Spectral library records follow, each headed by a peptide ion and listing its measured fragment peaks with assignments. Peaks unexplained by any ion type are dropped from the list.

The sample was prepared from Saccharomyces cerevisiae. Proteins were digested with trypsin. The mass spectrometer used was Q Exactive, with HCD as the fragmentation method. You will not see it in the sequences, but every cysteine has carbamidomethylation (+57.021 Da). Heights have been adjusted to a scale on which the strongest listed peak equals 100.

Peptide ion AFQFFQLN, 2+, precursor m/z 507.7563
120.081 100 imm. F
133.060 92 y1
191.117 43 a2
214.154 8 int. QL-CO
219.112 27 b2
229.118 12 y2-NH3
242.149 7 int. QL
246.144 20 y2
248.138 11 int. FQ-CO
267.148 12 int. FF-CO
276.133 59 int. FQ
295.143 9 int. FF
319.175 4 a3
330.143 1 b3-NH3
347.170 38 b3
356.191 8 y3-H2O
357.176 3 y3-NH3
374.203 1 y3
389.217 6 int. FQL
423.201 24 int. FQF
466.243 4 a4
477.210 5 b4-NH3
494.238 18 b4
613.310 3 a5
641.305 6 b5
Estimated confidence: very high